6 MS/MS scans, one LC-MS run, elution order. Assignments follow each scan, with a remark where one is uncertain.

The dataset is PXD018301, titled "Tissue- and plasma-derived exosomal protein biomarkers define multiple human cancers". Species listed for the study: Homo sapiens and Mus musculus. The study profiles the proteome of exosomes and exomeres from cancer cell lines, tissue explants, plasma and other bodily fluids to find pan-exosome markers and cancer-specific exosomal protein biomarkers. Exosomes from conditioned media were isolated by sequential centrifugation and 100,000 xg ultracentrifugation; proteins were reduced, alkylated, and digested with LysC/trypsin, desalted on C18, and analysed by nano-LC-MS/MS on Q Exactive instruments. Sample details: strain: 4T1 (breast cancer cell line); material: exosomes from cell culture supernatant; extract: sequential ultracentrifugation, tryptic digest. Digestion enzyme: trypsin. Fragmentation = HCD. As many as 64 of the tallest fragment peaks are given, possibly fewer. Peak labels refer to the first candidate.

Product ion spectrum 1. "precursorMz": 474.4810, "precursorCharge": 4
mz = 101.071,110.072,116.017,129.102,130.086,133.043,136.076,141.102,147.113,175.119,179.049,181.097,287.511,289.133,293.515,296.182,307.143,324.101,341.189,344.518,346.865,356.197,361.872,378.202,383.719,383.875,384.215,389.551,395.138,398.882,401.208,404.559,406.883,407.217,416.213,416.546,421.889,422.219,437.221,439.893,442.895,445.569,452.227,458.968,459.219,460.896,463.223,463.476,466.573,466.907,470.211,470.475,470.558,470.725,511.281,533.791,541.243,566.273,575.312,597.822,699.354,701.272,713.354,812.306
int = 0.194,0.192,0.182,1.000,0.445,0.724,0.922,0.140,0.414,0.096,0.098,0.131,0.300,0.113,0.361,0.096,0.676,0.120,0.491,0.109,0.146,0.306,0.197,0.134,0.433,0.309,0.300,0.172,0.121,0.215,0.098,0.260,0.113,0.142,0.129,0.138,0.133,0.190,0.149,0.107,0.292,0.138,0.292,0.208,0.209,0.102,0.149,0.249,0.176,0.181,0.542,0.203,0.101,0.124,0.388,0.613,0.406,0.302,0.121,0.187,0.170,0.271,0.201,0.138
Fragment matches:
147.11	y1 +K
307.14	y2 +C(cam)
470.21	y3 +Y
541.24	y4 +A
701.27	y5 +C(cam)
383.72	b6^2+
533.79	b8^2+ +K(cam)D
356.20	b8^3+
597.82	b9^2+ +Q
398.88	b9^3+
452.23	b10^3+ +C(cam)
713.35	b11^2+ +A
129.10	y1-H2O
130.09	y1-NH3
289.13	y2-H2O
812.31	y6-NH3
296.18	b2-NH3
395.14	int(C(cam)AY)
101.07	immonium Q
133.04	immonium C(cam)
136.08	immonium Y
Matches: {"RRPQLDK(cam)DQC(cam)AYC(cam)K": "uncertain, 45%", "RRPQLDKD(cam)QC(cam)AYC(cam)K": "outside chance, 25%"}
Too few site-determining ions to place the modification firmly.

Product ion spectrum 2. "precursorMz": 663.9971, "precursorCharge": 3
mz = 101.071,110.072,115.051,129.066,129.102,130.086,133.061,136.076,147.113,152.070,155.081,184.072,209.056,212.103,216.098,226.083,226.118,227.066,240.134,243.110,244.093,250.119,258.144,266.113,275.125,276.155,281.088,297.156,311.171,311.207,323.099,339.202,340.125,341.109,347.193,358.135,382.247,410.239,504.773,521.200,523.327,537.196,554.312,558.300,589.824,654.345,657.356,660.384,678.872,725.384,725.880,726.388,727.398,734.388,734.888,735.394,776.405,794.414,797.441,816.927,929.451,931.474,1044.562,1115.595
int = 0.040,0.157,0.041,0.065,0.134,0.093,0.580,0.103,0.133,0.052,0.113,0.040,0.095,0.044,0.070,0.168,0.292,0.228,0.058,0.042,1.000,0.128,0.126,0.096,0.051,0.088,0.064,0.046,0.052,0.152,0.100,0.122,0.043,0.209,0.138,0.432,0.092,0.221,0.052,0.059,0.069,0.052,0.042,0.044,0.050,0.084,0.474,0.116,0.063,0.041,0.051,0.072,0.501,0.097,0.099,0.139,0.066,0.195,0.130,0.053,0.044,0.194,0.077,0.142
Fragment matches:
147.11	y1 +K
276.16	y2 +E
347.19	y3 +A
657.36	y6 +PNV
794.41	y7 +H
931.47	y8 +H
1044.56	y9 +I
1115.60	y10 +A
558.30	y10^2+
678.87	y13^2+ +GAI
735.39	y14^2+ +P(ox)
816.93	y15^2+ +Y
244.09	b2 +DQ
358.14	b3 +N
521.20	b4 +Y
129.10	y1-H2O
130.09	y1-NH3
258.14	y2-H2O
776.41	y7-H2O
726.39	y14-H2O^2+
226.08	b2-H2O
227.07	b2-NH3
340.13	b3-H2O
341.11	b3-NH3
216.10	a2
129.07	int(GA)
212.10	int(PN)
243.11	int(QN)
275.13	int(HH)
311.17	int(PNV)
101.07	immonium Q
110.07	immonium H
136.08	immonium Y
Matches: {"DQNYP(ox)GAIAIHHPNVAEK": "favoured, 70%"}

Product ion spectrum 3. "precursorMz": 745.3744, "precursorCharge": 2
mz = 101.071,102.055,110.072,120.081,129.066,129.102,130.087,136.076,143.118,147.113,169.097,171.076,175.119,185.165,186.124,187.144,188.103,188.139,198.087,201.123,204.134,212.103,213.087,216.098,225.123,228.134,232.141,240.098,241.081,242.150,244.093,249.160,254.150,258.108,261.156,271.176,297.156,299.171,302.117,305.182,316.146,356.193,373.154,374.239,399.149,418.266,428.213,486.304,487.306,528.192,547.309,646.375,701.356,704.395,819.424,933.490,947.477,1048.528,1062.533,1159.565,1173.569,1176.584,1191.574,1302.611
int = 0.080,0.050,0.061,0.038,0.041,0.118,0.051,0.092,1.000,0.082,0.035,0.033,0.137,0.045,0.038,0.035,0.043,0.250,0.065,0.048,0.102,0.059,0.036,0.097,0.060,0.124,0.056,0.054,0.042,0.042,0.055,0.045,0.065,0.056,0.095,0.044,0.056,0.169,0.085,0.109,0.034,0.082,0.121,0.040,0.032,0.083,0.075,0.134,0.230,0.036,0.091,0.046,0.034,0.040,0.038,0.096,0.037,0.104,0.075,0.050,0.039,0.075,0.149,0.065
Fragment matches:
147.11	y1 +K
204.13	y2 +G
305.18	y3 +T
418.27	y4 +L
547.31	y5 +E
646.38	y6 +V
933.49	y9 +GTE
1062.53	y10 +E
1191.57	y11 +E
299.17	b2 +(cam)-IQ
428.21	b3 +E
129.10	y1-H2O
130.09	y1-NH3
186.12	y2-H2O
1173.57	y11-H2O
1302.61	y12-NH3
143.12	a1
271.18	a2
240.10	int(QE-H2O)
258.11	int(QE)
101.07	immonium Q
102.06	immonium E
Matches: {"(cam)-IQEEGTEVELTGK": "favoured, 75%"}

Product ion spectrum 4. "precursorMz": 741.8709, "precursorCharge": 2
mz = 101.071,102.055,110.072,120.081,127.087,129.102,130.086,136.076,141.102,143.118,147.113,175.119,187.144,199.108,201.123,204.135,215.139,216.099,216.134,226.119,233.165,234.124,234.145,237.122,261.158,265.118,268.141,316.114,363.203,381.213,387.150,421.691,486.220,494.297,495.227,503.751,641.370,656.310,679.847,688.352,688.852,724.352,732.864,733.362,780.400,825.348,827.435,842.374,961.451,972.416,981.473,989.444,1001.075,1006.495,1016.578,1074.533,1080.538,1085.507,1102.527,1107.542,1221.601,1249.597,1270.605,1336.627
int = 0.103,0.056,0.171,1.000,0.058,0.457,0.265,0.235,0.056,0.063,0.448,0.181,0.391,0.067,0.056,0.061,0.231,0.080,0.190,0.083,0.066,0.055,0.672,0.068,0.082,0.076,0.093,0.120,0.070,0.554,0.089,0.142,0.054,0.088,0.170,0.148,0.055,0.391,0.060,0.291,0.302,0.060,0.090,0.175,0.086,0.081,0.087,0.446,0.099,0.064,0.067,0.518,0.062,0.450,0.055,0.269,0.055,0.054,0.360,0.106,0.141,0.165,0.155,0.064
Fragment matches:
147.11	y1 +K
234.15	y2 +S
381.21	y3 +F
494.30	y4 +I
641.37	y5 +F
827.44	y7 +GE
656.31	b5
842.37	b7 +GE
421.69	b7^2+
989.44	b8 +F
495.23	b8^2+
1102.53	b9 +I
1249.60	b10 +F
1336.63	b11 +S
129.10	y1-H2O
130.09	y1-NH3
216.13	y2-H2O
363.20	y3-H2O
981.47	y8-H2O
268.14	b2-NH3
825.35	b7-NH3
972.42	b8-NH3
486.22	b8-H2O^2+
1085.51	b9-NH3
101.07	a1
961.45	a8
1074.53	a9
1221.60	a10
732.86	precursor-H2O^2+
733.36	precursor-NH3^2+
233.17	int(FI-CO)
261.16	int(FI)
102.06	immonium E
120.08	immonium F
Matches: {"QRAQD(cam)GEFIFSK": "uncertain, 55%", "(cam)-QRAQDGEFIFSK": "outside chance, 5%"}
Too few site-determining ions to place the modification firmly.

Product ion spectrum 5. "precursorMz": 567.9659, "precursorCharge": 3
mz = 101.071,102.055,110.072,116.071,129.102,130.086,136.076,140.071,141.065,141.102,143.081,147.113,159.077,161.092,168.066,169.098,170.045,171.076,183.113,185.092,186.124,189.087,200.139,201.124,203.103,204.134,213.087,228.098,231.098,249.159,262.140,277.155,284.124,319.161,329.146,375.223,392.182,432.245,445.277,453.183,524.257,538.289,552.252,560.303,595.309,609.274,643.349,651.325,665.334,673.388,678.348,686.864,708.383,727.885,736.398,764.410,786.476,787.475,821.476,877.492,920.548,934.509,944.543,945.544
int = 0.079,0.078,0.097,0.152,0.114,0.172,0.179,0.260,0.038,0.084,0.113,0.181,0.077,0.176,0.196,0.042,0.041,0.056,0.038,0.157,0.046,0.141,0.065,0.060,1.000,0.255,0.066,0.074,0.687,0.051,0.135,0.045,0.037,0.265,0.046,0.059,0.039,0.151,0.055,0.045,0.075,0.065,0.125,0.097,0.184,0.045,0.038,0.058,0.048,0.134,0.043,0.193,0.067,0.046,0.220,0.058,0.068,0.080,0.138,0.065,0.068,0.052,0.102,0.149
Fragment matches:
147.11	y1 +K
319.16	y2 +D(cam)
432.25	y3 +L
595.31	y4 +Y
821.48	y6 +LI
920.55	y7 +V
643.35	y10^2+ +NNH
686.86	y11^2+ +S
736.40	y12^2+ +V
231.10	b2 +TE
129.10	y1-H2O
130.09	y1-NH3
678.35	y11-NH3^2+
727.89	y12-NH3^2+
213.09	b2-H2O
203.10	a2
249.16	int(IY-CO)
277.16	int(IY)
453.18	int(SNNH)
102.06	immonium E
110.07	immonium H
136.08	immonium Y
Matches: {"TEVSNNHVLIYLD(cam)K": "favoured, 70%"}

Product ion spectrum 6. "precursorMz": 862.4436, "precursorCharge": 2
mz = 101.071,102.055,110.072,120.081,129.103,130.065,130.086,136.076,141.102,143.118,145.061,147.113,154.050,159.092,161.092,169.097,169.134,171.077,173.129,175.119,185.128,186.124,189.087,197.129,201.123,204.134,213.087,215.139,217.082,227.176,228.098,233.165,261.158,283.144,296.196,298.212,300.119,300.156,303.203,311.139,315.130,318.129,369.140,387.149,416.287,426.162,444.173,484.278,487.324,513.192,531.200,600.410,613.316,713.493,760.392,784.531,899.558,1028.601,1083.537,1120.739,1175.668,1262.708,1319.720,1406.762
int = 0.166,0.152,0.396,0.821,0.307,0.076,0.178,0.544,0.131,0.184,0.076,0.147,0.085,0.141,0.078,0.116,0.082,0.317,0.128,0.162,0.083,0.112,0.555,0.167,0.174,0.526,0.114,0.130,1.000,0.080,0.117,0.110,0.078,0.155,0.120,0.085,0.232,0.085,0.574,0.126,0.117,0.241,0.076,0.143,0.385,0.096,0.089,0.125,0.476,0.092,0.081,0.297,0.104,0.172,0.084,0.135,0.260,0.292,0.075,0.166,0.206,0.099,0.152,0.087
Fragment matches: no ion series assigned
Matches: no confident match